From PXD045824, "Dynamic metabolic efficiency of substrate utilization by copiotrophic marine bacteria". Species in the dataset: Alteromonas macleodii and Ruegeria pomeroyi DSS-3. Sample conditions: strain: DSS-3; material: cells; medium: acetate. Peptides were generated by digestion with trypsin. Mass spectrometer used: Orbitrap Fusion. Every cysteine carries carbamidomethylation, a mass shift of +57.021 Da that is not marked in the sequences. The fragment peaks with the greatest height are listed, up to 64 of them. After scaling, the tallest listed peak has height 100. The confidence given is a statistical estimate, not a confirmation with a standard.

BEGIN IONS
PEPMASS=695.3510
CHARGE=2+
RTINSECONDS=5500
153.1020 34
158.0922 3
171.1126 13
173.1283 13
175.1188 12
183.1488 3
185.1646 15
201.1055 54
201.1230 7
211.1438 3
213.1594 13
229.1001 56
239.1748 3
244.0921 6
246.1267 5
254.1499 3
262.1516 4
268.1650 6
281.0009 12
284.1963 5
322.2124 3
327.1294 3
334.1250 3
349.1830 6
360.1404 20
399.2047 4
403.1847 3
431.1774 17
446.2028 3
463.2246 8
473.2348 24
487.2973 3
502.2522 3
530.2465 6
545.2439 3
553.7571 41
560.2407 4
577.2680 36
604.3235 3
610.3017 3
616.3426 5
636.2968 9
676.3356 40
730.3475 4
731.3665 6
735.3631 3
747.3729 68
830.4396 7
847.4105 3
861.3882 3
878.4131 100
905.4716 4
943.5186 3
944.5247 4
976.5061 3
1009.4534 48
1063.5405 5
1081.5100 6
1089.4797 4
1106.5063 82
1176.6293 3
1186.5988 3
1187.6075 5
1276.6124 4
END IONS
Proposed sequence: LGLPMMAVNNSSR 0.99
Formula: C57H100N18O18S2
Error: -2.2 ppm
Protein match: 3,4-dihydroxy-2-butanone 4-phosphate synthase (ribB, Q5LSK6)
Taxon: Ruegeria pomeroyi
Measured neutral mass: 1388.687 Da
Stretches of unproven order: none
Identified fragments:
y8 878.41
y10 1106.51
y7 747.37
int. PM 229.10
int. PM-CO 201.11
y9 1009.45
y10^2 553.76
y6 676.34
y5 577.27
b2-H2O 153.10
int. PMM 360.14
int. PMMA 431.18
b2 171.11
y1 175.12
y4 463.22
int. PMMAV 530.25
y3 349.18
int. GLP 268.17
b3 284.20
y10-NH3 1089.48
y2 262.15
y5-NH3 560.24
int. GLPM 399.20
y12 1276.61
y7-NH3 730.35
y8-NH3 861.39
int. LP-CO 183.15
y10-NH3^2 545.24
int. LP 211.14
int. MMA 334.13
y1-NH3 158.09
y4-NH3 446.20
y11^2 610.30
Probably mixed in: TVDQLVDEGLAAR (2+), giving b2 201.12, y5 487.30, y6 616.34, y7 731.37, y8 830.44, y9 943.52, y11 1186.60